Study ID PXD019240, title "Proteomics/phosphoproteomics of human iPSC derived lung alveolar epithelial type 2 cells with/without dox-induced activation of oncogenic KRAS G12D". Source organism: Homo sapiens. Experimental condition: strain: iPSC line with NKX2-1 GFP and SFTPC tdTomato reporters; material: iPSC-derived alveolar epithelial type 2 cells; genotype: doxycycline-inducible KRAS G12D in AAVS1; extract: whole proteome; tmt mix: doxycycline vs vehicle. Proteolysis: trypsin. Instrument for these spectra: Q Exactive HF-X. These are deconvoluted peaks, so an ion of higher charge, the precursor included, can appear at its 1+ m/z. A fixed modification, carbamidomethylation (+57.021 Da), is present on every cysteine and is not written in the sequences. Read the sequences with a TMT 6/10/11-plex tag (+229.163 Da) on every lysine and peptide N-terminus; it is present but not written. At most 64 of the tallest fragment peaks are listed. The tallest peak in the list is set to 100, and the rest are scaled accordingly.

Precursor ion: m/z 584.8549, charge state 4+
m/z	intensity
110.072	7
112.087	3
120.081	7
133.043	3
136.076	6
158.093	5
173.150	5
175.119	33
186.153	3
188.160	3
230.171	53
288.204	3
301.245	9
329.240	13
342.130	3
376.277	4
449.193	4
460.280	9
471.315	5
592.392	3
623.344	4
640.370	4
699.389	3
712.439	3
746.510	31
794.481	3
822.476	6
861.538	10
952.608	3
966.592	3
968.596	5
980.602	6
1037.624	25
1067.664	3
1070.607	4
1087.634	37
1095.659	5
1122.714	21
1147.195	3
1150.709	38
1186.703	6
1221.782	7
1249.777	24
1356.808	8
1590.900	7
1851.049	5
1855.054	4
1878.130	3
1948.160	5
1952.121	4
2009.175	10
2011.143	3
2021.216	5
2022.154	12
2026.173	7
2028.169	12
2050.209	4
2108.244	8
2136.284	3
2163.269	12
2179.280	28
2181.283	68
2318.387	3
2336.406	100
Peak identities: y1 +R (175.12), y2 +L (288.20), y4 +KT (746.51), y5 +D (861.54), y7 +PE (1087.63), y8 +V (1186.70), y10 +GL (1356.81), b1 +V (329.24), b2 +M (460.28), b3 +Y (623.34), b4 +K (980.60), b5 +G (1037.62), b6 +L (1150.71), b7 +V (1249.78), b10 +PED (1590.90), b11 +K (1948.16), y1-NH3 (158.09), y7-NH3 (1070.61), a1 (301.25), a4 (952.61), a6 (1122.71), a7 (1221.78), parent (2336.41), int PED (342.13), int PEDK (699.39), immonium R-NH3 (112.09), immonium Y (136.08), intact tag (230.17)
Leading candidate: VMYKGLVPEDKTLR (very high)
Calculated monoisotopic mass: 2335.3906 Da
Mass error: -0.0 ppm
Share of listed intensity explained: 64%
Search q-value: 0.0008
Source protein: Ubiquitin domain-containing protein UBFD1 (UBFD1, O14562)
Protein positions: 127-140
Observed mass: 2335.390 Da